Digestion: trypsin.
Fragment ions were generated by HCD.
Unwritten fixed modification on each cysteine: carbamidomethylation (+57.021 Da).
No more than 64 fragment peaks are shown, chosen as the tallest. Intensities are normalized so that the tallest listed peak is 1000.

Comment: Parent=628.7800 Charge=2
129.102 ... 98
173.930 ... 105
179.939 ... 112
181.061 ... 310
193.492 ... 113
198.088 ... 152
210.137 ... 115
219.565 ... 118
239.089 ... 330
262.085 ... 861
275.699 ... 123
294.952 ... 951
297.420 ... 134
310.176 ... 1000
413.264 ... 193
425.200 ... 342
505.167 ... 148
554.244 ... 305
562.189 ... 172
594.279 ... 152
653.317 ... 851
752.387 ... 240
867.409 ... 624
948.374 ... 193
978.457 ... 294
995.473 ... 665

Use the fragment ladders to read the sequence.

Precursor (2+) at m/z 628.7800: neutral mass 1255.545 Da.

For the y series, read from the C-terminus and start from water plus a proton (19.018):
y2 310.176: +291.158 = perhaps K + Y (order unknown)
y3 425.200: +115.024 = D
y4 554.244: +129.044 = E
y5 653.317: +99.073 = V
y6 752.387: +99.070 = V
y7 867.409: +115.022 = D
y8 995.473: +128.064 = Q
What remains between the final y ion and the whole peptide (MH+)? 261.08 = perhaps C(+57.02) + T, or M(+15.99) + N (order unknown)

In the b series, reading runs from the N-terminus and begins at a proton (1.007):
b2 262.085: +261.078 = perhaps C(+57.02) + T, or M(+15.99) + N (order unknown)
b4 505.167: +243.082 = perhaps D + Q, or E + N, or G + W (order unknown)

That gives [261.078 Da]QDVVED[291.158 Da]; these steps do not settle the rest.

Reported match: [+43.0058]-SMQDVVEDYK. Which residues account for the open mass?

The gap of 261.078 is [+43.0058]-SM, calculated 261.078.
The gap of 291.158 is YK, calculated 291.158.
The whole peptide comes to 1255.539 Da, against 1255.545 measured.

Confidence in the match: near certain
Peak assignments:
129.102 → y1-H2O+
262.085 → b2+
310.176 → y2+
425.200 → y3+
505.167 → b4+
554.244 → y4+
653.317 → y5+
752.387 → y6+
867.409 → y7+
978.457 → y8-NH3+
995.473 → y8+